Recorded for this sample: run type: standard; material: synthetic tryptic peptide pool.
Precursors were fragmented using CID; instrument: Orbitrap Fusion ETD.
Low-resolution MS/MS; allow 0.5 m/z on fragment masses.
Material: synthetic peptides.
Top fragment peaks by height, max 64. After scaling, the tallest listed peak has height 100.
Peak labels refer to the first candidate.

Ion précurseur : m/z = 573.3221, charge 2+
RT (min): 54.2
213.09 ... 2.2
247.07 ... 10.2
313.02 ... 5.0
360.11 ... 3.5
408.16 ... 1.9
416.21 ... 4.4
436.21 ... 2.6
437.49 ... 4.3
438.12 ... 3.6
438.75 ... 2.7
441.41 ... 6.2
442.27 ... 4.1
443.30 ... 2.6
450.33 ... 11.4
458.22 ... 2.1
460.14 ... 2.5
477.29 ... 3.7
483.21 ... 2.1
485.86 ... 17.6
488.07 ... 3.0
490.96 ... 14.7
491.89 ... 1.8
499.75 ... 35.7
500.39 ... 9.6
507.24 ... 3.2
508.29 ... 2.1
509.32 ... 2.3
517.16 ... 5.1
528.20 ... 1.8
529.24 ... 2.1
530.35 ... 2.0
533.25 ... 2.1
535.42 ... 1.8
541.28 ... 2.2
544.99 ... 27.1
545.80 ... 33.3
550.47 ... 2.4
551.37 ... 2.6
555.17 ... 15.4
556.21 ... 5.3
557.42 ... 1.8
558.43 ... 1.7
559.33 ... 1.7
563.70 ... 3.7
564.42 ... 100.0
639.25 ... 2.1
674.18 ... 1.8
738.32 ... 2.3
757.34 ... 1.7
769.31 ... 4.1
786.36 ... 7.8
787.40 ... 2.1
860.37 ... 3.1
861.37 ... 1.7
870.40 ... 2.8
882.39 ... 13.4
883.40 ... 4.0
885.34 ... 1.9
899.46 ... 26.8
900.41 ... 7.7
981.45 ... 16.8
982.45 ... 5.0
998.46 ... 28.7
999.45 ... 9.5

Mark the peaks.
247.07 -> y2 +VE, 360.11 -> y3 +L, 507.24 -> y4 +F, 870.40 -> y7 +LHL, 639.25 -> b5, 786.36 -> b6 +F, 899.46 -> b7 +L, 450.33 -> b7²⁺, 998.46 -> b8 +V, 499.75 -> b8²⁺, 769.31 -> b6-NH3, 882.39 -> b7-NH3, 981.45 -> b8-NH3, 490.96 -> b8-H2O²⁺, 564.42 -> prec-H2O²⁺, 787.40 -> b6 isotope, 883.40 -> b7-NH3 isotope, 900.41 -> b7 isotope, 982.45 -> b8-NH3 isotope, 999.45 -> b8 isotope

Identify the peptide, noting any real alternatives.
QFLHLFLVE, near certain, 99%

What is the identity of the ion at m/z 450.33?
The signal at m/z 450.33 corresponds to b7²⁺, namely the first 7 residues (QFLHLFL), charge 2+.

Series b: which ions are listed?
b5, b6, b7 and b8.

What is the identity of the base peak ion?
The annotation at m/z 564.42 is prec-H2O²⁺, which stands for the whole peptide after loss of water.